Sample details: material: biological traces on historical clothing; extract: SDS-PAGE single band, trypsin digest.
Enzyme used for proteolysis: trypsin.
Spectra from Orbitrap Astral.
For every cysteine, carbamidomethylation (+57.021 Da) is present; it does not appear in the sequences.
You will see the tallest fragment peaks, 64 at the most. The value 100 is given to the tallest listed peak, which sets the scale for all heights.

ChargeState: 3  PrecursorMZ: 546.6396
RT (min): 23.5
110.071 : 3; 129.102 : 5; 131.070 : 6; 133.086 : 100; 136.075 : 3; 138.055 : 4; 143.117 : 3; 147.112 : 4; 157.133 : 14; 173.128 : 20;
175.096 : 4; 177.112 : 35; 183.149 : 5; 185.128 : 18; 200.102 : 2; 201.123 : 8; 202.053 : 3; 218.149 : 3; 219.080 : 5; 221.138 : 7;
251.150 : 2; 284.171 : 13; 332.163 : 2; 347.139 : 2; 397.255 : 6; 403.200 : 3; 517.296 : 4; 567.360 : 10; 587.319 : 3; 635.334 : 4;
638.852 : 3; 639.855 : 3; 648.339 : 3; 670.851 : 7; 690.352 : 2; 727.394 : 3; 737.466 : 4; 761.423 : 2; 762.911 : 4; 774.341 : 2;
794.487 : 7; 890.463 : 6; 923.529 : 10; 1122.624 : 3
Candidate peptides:
1) LAIAM[Oxidation]AQEGGIGIIHK (99%)
PTMs: oxidation on M5; Molecular formula: C72H124N20O21S; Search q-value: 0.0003; Observed mass: 1636.897 Da; Order taken from the database: G10-I11, G12-I13
Assigned peaks: 185.128 = b2 | 157.133 = a2 | 284.171 = y2 | 567.360 = y5 | 923.529 = y9 | 670.851 = y13++ | 794.487 = y8 | 397.255 = y3 | 129.102 = y1-H2O | 635.334 = y12++ | 517.296 = y10-H2O++ | 147.112 = y1 | 737.466 = y7 | 762.911 = y15++ | 110.071 = imm(H) | 1122.624 = y11 | 587.319 = b6 | 727.394 = y14++ | 403.200 = int AIAM[Oxidation] | 638.852 = y13-CH4SO++ | 332.163 = int IAM[Oxidation] | 347.139 = int M[Oxidation]AQ